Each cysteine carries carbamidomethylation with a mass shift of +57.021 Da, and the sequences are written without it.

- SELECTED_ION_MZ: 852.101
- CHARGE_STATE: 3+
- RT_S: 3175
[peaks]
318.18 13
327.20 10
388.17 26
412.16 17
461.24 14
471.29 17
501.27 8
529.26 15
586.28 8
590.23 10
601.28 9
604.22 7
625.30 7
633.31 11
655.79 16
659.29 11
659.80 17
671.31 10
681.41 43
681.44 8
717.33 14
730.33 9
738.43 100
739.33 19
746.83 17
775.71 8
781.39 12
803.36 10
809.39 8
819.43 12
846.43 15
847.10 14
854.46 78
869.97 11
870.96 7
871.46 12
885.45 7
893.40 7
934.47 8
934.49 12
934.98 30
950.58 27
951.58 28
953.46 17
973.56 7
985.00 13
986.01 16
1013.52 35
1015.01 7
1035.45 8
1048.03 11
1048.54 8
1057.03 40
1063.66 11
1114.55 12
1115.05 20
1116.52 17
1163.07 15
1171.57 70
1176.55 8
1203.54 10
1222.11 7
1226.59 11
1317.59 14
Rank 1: LVNDSGTETADCEVIVLGPPSKPR [99%]
Molecular formula: C108H180N30O39S
Matched intensity: 48%
Cleavages seen: 12 of 23
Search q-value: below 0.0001
Precursor neutral mass: 2553.281 Da
Order taken from the database: L1-V2, A10-V14, V16-L17, P19-R24
Interpreted peaks: b3 (327.20), a5 (501.27), b5 (529.26), b6 (586.28), y6 (681.41), y7 (738.43), y22^3 (781.39), y15^2 (819.43), p-17^3 (846.43), y16^2 (869.97), y17^2 (934.49), y9 (950.58), y9 iso1 (951.58), y18^2 (985.00), y19^2 (1013.52), y20-18^2 (1048.03), y20^2 (1057.03), y10 (1063.66), y21^2 (1114.55), y21^2 iso1 (1115.05), y22-17^2 (1163.07), y22^2 (1171.57)
Apparently also in the isolation window: AESEAIEYQPIPLNK (2+, m/z 851.44): y4 (471.29), b6 (601.28), b7 (730.33), b8 (893.40)

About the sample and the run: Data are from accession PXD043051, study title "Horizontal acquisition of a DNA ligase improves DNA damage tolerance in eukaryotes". Species of origin: Adineta vaga. The sample: material: whole animal soluble protein extract. Digested with trypsin. Acquired on timsTOF Pro.